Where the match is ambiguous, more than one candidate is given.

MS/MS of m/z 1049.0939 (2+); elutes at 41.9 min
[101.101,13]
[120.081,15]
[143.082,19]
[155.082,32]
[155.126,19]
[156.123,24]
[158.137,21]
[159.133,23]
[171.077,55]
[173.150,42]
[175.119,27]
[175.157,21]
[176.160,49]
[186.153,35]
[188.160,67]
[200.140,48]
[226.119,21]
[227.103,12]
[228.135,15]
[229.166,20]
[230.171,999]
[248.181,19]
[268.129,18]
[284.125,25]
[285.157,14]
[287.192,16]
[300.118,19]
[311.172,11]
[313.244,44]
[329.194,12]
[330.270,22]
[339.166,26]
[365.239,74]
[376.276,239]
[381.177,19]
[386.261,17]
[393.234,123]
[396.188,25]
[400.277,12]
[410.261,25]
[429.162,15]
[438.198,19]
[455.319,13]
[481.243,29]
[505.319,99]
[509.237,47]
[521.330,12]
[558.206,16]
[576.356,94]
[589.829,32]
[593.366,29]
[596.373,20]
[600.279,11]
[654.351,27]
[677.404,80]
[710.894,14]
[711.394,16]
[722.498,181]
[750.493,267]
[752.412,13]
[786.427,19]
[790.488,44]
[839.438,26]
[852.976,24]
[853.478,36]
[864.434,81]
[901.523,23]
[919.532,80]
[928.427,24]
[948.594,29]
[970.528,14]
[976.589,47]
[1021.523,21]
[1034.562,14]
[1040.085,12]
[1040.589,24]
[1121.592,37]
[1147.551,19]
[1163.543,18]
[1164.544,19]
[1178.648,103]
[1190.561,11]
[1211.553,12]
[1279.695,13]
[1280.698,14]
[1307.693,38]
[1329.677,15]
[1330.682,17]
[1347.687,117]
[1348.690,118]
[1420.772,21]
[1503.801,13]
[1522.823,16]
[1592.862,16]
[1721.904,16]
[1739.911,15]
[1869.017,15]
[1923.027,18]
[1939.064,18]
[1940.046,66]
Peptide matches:
1. [TMT6plex]-YK[TMT6plex]PESDELTAEK[TMT6plex]	99%
Calculated monoisotopic mass: 2096.1610 Da | Explained intensity: 68% | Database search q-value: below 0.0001 | Source protein: Protein disulfide-isomerase (P4hb, P09103) | Protein positions: 329-340 | Observed mass: 2096.173 Da
Fragment assignments: 227.103 [int PE] | 230.171 [intact tag] | 365.239 [a1] | 376.276 [y1] | 393.234 [b1] | 429.162 [int PESD] | 455.319 [int K[TMT6plex]P] | 505.319 [y2] | 558.206 [int PESDE] | 576.356 [y3] | 589.829 [b6++] | 654.351 [b7++] | 677.404 [y4] | 710.894 [b8++] | 711.394 [b8++ M+1] | 722.498 [a2] | 750.493 [b2] | 752.412 [b9-H2O++] | 790.488 [y5] | 852.976 [y11++] | 853.478 [y11++ M+1] | 901.523 [y6-H2O] | 919.532 [y6] | 948.594 [a4] | 976.589 [b4] | 1034.562 [y7] | 1040.085 [parent-H2O++] | 1040.589 [parent-H2O++ M+1] | 1121.592 [y8] | 1178.648 [b6] | 1279.695 [a7] | 1280.698 [a7 M+1] | 1307.693 [b7] | 1329.677 [y10-H2O] | 1330.682 [y10-H2O M+1] | 1347.687 [y10] | 1348.690 [y10 M+1] | 1420.772 [b8] | 1503.801 [b9-H2O] | 1592.862 [b10] | 1721.904 [b11]

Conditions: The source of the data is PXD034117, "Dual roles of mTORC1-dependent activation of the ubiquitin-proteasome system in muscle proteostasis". Origin (species): Mus musculus. The sample: material: skeletal muscle. The enzyme used for digestion was trypsin. MS used: Q Exactive HF.